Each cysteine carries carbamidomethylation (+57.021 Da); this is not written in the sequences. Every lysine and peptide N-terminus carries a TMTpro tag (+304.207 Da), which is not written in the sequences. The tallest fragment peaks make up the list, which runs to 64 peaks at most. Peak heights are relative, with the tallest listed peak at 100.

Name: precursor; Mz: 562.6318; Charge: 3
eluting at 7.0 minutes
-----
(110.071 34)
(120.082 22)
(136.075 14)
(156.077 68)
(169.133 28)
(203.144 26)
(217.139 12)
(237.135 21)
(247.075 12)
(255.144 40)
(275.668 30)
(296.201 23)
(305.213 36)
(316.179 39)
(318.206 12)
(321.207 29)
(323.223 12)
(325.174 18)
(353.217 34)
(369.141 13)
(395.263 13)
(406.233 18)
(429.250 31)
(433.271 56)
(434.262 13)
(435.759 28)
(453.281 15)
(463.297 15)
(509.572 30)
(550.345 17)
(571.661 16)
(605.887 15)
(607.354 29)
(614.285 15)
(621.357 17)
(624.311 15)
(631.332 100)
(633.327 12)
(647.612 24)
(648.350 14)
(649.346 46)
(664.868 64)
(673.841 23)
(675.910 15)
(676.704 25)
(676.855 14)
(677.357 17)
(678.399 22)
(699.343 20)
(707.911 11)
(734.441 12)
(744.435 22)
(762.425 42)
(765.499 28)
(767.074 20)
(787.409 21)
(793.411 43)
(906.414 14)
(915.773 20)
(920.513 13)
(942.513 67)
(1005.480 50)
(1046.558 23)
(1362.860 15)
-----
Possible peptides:
- QESIMDAGPVVVH (0.99)
Modified residues: only the fixed ones; Molecular formula: C67[13C]7H121N17[15N]2O23S; Calculated monoisotopic mass: 1684.8779 Da; Matched intensity: 39%; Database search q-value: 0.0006; Source protein: Tyrosine-protein phosphatase non-receptor type 11 (PTPN11, Q06124); Protein positions: 446-458; Protein's organism: Homo sapiens; Observed mass: 1684.874 Da; Termini: one end was not made by the enzyme
Peak identities:
y(1): 156.077
y(2): 255.144
y(4): 453.281
y(5)^2: 275.668
y(6): 607.354
y(7): 678.399
y(8): 793.411
b(1): 433.271
b(3): 649.346
b(4): 762.425
y(2)-H2O: 237.135
b(3)-H2O: 631.332
a(3): 621.357
internal GPVV: 353.217
internal PVVV: 395.263
immonium H: 110.071
cleaved tag: 305.213

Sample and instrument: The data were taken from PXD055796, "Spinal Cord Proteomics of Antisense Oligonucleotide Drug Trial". Source species: Homo sapiens. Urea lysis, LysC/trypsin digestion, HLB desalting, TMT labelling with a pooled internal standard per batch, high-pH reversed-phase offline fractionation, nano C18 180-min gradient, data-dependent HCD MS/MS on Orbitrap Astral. Sample conditions: run type: fraction series; material: spinal cord tissue; extract: high-pH reversed-phase peptide fraction; fraction: 55. Proteins were proteolysed with trypsin. Mass spectrometer: Orbitrap Astral. Fragmentation method: HCD.